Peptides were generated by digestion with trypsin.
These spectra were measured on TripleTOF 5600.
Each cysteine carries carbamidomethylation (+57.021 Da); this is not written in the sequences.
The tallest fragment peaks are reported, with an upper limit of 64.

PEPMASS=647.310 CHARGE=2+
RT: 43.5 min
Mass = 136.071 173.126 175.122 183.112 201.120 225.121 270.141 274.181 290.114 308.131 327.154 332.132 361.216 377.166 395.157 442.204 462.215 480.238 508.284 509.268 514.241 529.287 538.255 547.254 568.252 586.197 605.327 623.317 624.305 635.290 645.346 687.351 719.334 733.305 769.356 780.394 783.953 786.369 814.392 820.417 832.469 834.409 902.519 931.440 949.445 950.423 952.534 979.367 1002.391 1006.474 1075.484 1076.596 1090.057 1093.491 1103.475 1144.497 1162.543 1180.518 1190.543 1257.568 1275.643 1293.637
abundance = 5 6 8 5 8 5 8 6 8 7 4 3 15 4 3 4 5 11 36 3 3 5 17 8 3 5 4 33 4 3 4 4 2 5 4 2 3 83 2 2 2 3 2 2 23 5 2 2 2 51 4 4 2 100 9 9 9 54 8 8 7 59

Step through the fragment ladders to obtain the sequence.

The neutral mass calculated from the precursor m/z 647.310 and charge 2+ is 1292.605 Da.

y series, reading in from the C-terminus, initial value water plus a proton (19.018):
y1 175.122: +156.104 = R
y(n) 361.216: +186.094 = tentatively W, or S + V, order unknown
y(n) 508.284: +147.068 = F
y(n) 623.317: +115.033 = D
y(n) 786.369: +163.052 = Y
y(n) 949.445: +163.076 = Y
y(n) 1006.474: +57.029 = G
y(n) 1093.491: +87.017 = S
y(n) 1180.518: +87.027 = S
Final y -> MH+: 113.09 = L/I

From these steps alone: LSSGYYDF[186.094]R. I and L are not distinguished.

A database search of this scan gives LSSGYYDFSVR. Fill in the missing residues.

Gap 186.094 -> SV (186.100)
Calculated mass 1292.604 Da; observed 1292.605 Da.

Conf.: confident, 99%
Peaks accounted for:
- a2, 173.126
- y1, 175.122
- b2-18, 183.112
- b2, 201.120
- b3-18, 270.141
- y3, 361.216
- int. SSGY, 395.157
- y4, 508.284
- y9-18^2, 538.255
- y9^2, 547.254
- y5, 623.317
- y6-17, 769.356
- y6, 786.369
- y7-18, 931.440
- y7, 949.445
- y8, 1006.474
- y9-18, 1075.484
- y9, 1093.491
- y10, 1180.518